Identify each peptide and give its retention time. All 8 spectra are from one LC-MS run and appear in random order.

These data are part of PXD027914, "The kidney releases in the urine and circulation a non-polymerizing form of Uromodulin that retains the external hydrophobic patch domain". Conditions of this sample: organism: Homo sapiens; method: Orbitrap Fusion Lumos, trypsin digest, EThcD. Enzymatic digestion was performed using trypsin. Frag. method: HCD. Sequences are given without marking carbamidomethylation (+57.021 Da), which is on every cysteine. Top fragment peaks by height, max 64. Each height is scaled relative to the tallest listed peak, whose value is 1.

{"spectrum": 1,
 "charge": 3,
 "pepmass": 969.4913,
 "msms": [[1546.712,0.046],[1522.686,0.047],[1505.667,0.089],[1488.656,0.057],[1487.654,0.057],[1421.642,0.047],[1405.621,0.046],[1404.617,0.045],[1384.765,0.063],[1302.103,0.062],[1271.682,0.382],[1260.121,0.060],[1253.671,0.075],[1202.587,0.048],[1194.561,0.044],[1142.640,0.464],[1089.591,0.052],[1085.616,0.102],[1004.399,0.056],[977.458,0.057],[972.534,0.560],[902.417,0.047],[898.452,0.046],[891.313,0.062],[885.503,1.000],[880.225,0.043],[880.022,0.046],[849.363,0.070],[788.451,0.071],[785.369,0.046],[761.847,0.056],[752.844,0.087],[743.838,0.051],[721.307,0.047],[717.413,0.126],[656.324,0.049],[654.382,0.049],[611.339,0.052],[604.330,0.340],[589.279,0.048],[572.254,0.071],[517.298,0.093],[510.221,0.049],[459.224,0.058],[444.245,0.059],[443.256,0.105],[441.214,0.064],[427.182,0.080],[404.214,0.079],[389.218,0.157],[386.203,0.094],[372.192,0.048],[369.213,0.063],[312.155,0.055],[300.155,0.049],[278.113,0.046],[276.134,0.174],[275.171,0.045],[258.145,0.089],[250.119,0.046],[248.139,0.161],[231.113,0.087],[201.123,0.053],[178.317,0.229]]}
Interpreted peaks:
y2 +QK	275.17
y3 +E	404.21
y4 +I	517.30
y5 +S	604.33
y6 +I	717.41
y7 +A	788.45
y8 +P	885.50
y8++	443.26
y9 +S	972.53
y10 +L	1085.62
y11 +G	1142.64
y12 +E	1271.68
y13 +I	1384.77
b2 +QF	276.13
b3 +L	389.22
b12	1421.64
b13 +T	1522.69
b13++	761.85
y2-NH3	258.15
y3-H2O	386.20
y12-H2O	1253.67
b3-NH3	372.19
b4-NH3	459.22
b5-H2O	589.28
b6-NH3	721.31
b7-H2O	849.36
b8-H2O	977.46
b12-NH3	1404.62
b13-NH3	1505.67
b13-H2O++	752.84
b16-H2O++	902.42
a2	248.14
int LS	201.12
int IEG	300.16
int PDV	312.16
int LSPA	369.21
int PDVD	427.18
int PAISIE	611.34
b12-NH3 13C	1405.62
Proposed sequence: QFLSMMEKPDVDTIEGLSPAISIEQK
Confidence: near certain
Recorded at 140.3 min

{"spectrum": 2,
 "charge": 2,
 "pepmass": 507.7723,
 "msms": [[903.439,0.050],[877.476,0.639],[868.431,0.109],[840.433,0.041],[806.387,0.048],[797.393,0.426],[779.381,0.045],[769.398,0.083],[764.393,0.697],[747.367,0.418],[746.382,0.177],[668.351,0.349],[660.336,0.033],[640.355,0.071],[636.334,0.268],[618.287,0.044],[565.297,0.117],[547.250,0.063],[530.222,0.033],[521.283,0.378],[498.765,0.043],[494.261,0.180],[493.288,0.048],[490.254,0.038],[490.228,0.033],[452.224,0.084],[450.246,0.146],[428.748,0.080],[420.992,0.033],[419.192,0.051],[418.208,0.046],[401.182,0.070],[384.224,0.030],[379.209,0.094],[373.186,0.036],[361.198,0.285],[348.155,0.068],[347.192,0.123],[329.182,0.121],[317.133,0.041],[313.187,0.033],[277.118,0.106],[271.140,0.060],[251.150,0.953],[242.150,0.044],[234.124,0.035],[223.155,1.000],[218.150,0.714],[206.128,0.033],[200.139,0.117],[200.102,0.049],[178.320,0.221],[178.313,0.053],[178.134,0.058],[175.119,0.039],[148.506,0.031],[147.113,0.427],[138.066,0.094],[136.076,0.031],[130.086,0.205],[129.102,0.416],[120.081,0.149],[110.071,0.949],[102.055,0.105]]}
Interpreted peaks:
y1 +K	147.11
y2 +A	218.15
y3 +E	347.19
y4 +F	494.26
y5 +A	565.30
y6 +A	636.33
y7 +Q	764.39
y8 +L	877.48
b2 +HL	251.15
b3 +Q	379.21
b4 +A	450.25
b5 +A	521.28
b6 +F	668.35
b7 +E	797.39
b8 +A	868.43
y1-H2O	129.10
y1-NH3	130.09
y2-H2O	200.14
y3-H2O	329.18
y7-H2O	746.38
y7-NH3	747.37
b3-H2O	361.20
b7-H2O	779.38
a2	223.16
a5	493.29
a6	640.36
a7	769.40
a8	840.43
p-H2O++	498.77
int QA	200.10
int LQ	242.15
int QAA	271.14
int FE	277.12
int LQA	313.19
int AFE	348.16
int LQAA	384.22
int QAAF	418.21
int AAFE	419.19
E immonium	102.06
H immonium	110.07
F immonium	120.08
Proposed sequence: HLQAAFEAK
Confidence: near certain
Recorded at 14.8 min

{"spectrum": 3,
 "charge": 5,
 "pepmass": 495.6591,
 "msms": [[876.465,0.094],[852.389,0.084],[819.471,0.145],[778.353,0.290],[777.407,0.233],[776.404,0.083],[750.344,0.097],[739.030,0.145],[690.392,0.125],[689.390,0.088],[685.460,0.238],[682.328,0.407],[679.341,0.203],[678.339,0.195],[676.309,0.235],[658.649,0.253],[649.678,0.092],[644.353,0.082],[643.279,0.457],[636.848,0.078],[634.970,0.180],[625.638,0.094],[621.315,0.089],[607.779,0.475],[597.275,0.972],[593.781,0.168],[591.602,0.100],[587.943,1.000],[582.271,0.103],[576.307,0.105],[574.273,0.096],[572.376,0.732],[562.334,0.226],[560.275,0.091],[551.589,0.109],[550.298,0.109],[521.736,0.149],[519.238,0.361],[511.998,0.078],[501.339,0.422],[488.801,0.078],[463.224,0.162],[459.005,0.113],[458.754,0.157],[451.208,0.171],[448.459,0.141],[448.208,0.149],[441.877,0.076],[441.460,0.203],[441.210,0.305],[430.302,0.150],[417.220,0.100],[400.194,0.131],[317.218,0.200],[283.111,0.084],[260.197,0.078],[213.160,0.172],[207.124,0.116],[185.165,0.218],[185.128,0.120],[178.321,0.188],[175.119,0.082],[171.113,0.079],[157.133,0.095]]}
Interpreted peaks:
y2 +LK	260.20
y3 +G	317.22
y4 +L	430.30
y5 +A	501.34
y6 +A	572.38
y7 +L	685.46
y10++ +GPH	488.80
y11++ +F	562.33
y19+++	649.68
b3 +RNE	400.19
b5 +QD	643.28
b9++	521.74
b11++ +TA	607.78
b12++ +H	676.31
b12+++	451.21
b14++ +FG	778.35
b14+++	519.24
b15+++ +P	551.59
b16+++ +H	597.28
b17+++ +L	634.97
b18+++ +A	658.65
b19+++ +A	682.33
b21+++ +LG	739.03
int LA-CO	157.13
int LG	171.11
int LA	185.13
Proposed sequence: RNEQDAGRDTAHFGPHLAALGLK
Confidence: near certain
Recorded at 54.2 min

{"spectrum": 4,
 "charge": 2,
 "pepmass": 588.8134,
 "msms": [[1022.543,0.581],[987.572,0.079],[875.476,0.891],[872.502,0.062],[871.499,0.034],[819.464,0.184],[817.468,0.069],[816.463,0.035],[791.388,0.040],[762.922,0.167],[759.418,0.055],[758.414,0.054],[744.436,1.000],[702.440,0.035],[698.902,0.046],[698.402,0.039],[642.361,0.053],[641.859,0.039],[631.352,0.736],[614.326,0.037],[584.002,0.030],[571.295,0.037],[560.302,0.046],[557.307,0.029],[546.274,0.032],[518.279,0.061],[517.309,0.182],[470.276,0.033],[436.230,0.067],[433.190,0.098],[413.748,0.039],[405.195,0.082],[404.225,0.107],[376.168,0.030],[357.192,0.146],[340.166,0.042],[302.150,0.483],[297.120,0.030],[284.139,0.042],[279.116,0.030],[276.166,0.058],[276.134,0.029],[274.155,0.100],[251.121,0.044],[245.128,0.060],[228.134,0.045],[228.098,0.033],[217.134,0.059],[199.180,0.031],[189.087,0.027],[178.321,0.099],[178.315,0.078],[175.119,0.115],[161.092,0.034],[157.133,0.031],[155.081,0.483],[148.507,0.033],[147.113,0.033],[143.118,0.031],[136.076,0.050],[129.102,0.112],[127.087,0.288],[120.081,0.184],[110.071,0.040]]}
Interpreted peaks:
y1 +R	175.12
y2 +T	276.17
y3 +Q	404.23
y4 +L	517.31
y5 +N	631.35
y6 +I	744.44
y7 +M	875.48
y8 +F	1022.54
y9++ +P	560.30
b2 +GP	155.08
b3 +F	302.15
b4 +M	433.19
b5 +I	546.27
y5-NH3	614.33
b3-H2O	284.14
a2	127.09
a3	274.16
a4	405.20
a5	518.28
int PF-CO	217.13
int IN	228.13
int PF	245.13
int FM-CO	251.12
int FM	279.12
int PFM	376.17
F immonium	120.08
Proposed sequence: GPFMINLQTR
Confidence: near certain
Recorded at 84.0 min

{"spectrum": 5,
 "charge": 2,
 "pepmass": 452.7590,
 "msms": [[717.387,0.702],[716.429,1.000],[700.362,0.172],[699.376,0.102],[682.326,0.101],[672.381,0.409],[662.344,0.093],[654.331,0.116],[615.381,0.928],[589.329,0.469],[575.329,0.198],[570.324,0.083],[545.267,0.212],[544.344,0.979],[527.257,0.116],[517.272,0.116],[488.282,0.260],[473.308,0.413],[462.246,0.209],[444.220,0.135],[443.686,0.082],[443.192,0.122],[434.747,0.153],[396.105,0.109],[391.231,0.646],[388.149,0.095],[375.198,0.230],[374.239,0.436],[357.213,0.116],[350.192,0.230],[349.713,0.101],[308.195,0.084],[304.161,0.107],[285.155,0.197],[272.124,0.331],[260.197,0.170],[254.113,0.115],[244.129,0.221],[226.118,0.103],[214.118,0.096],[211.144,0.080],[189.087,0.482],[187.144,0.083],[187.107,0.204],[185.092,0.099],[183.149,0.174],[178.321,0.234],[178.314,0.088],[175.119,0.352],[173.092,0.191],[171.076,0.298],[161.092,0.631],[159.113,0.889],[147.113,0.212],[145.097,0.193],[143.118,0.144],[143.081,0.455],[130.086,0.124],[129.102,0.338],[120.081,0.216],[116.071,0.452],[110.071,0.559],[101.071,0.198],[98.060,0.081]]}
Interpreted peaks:
y1 +K	147.11
y2 +L	260.20
y3 +N	374.24
y4 +V	473.31
y5 +A	544.34
y6 +A	615.38
y6++	308.20
y7 +T	716.43
b2 +ST	189.09
y1-H2O	129.10
y1-NH3	130.09
y3-NH3	357.21
y7-H2O++	349.71
b2-H2O	171.08
b3-H2O	272.12
a2	161.09
int TAA-H2O	226.12
int TAA	244.13
int AVN	285.16
Proposed sequence: STTAAVNLK
Confidence: near certain
Likely also present: RSAETHPLTWR (3+, m/z 451.91): y1 175.12, b4 444.22, y3 462.25, b5 545.27, y4 575.33, y5 672.38, b6 682.33
Recorded at 15.0 min

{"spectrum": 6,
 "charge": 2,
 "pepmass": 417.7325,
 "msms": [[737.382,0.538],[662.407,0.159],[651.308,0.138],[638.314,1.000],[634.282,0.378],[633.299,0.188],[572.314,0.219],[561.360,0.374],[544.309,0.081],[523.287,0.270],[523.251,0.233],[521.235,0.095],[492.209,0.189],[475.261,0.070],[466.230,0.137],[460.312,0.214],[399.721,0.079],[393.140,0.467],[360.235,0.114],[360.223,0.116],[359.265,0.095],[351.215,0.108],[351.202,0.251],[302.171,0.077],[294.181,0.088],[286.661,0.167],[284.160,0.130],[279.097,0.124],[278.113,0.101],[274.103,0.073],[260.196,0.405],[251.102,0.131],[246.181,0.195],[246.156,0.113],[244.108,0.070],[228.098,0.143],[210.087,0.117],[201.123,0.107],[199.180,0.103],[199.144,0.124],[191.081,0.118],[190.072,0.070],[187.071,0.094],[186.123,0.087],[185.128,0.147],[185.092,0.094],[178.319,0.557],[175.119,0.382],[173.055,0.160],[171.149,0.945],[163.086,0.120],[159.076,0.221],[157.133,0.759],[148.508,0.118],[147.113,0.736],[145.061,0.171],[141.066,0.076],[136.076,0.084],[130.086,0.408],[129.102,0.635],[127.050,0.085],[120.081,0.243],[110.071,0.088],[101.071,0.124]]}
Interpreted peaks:
y1 +K	147.11
y2 +L	260.20
y3 +V	359.27
y4 +T	460.31
y5 +T	561.36
y6 +T	662.41
b2 +DG	173.06
b3 +T	274.10
y1-H2O	129.10
y1-NH3	130.09
y7-H2O++	351.22
a2	145.06
int TTV-H2O	284.16
int TTV	302.17
Proposed sequence: DGTTTVLK
Confidence: near certain
Likely also present: AIQGDGFK (2+, m/z 418.22): b2 185.13, y2 294.18, y3 351.20, y4 466.23, y5 523.25, y6 651.31
Recorded at 16.7 min

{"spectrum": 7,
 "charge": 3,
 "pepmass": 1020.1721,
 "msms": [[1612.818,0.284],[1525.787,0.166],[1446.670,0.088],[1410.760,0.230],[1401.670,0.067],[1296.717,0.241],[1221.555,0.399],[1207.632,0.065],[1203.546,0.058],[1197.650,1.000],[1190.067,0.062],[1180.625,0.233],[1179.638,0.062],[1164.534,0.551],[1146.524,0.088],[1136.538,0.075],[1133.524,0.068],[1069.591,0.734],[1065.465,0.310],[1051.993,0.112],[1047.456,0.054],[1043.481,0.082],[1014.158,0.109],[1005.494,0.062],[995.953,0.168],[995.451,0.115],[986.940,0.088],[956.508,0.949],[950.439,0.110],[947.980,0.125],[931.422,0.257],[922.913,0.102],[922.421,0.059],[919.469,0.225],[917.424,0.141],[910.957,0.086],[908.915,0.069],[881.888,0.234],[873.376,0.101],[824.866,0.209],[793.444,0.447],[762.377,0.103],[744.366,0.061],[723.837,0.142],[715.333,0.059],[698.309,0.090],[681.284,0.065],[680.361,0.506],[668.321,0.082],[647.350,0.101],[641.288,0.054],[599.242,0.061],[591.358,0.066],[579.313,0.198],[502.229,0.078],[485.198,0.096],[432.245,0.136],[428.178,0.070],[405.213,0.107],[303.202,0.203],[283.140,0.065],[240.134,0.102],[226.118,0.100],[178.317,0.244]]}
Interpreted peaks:
y3 +GVK	303.20
y4 +E	432.25
y5 +F	579.31
y6 +T	680.36
y7 +I	793.44
y8 +Y	956.51
y9 +L	1069.59
y10 +Q	1197.65
y11 +V	1296.72
y12 +N	1410.76
y13 +D	1525.79
y14 +S	1612.82
y16++ +PQ	919.47
y17++ +G	947.98
b3 +KEF	405.21
b5 +NK	647.35
b6 +D	762.38
b8 +GM	950.44
b9 +D	1065.47
b10 +V	1164.53
b11 +G	1221.56
b13 +PQ	1446.67
b13++	723.84
b15++ +SD	824.87
b16++ +N	881.89
b17++ +V	931.42
b18++ +Q	995.45
b19++ +L	1051.99
b20++ +Y	1133.52
b21++ +I	1190.07
y10-H2O	1179.64
y10-NH3	1180.63
y16-NH3++	910.96
b2-H2O	240.13
b4-NH3	502.23
b6-H2O	744.37
b9-H2O	1047.46
b10-H2O	1146.52
b11-H2O	1203.55
b16-NH3++	873.38
b17-H2O++	922.42
b17-NH3++	922.91
b18-NH3++	986.94
b19-NH3++	1043.48
a10	1136.54
p-H2O+++	1014.16
int PQ	226.12
int GPQ	283.14
int PQSD	428.18
int PQSDNV	641.29
b18++ 13C	995.95
Proposed sequence: KEFNKDGMDVGPQSDNVQLYITFEGVK
Confidence: very likely
Recorded at 108.0 min

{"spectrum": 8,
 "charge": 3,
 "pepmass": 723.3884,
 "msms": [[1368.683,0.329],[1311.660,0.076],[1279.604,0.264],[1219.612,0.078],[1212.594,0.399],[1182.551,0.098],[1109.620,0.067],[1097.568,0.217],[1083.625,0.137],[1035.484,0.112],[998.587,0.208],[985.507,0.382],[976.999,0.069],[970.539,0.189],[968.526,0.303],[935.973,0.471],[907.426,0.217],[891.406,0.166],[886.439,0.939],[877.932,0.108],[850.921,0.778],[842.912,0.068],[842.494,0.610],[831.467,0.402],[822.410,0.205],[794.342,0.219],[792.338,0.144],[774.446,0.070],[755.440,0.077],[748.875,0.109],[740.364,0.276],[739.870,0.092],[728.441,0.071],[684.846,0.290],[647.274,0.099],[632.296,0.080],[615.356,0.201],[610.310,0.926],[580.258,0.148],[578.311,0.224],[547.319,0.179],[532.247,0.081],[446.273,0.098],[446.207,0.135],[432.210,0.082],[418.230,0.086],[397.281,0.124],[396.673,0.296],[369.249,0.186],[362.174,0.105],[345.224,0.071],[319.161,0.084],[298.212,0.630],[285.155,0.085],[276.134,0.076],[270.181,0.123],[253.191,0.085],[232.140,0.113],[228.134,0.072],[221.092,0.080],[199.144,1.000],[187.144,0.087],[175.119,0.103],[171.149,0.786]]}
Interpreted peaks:
y1 +R	175.12
y2 +G	232.14
y3 +L	345.22
y4 +T	446.27
y5 +T	547.32
y7 +NI	774.45
y8 +G	831.47
y9 +H	968.53
y10 +E	1097.57
y11 +D	1212.59
y12 +V	1311.66
y13 +G	1368.68
y13++	684.85
y14++ +Q	748.88
y15++ +F	822.41
y16++ +G	850.92
y17++ +A	886.44
y18++ +V	935.97
y19++ +V	985.51
b2 +VV	199.14
b3 +V	298.21
b4 +V	397.28
y14-H2O++	739.87
y14-NH3++	740.36
y17-NH3++	877.93
y19-NH3++	977.00
a2	171.15
int NI	228.13
int VVA	270.18
int FQ	276.13
int QGV	285.16
int VVVA	369.25
Proposed sequence: VVVVAGFQGVDEHGNITTLGR
Confidence: near certain
Likely also present: TIM[+15.9949]LQNIAANIAR (2+, m/z 722.90): b3 362.17, y6 615.36, y7 728.44, y9 970.54, y10 1083.63
Recorded at 94.5 min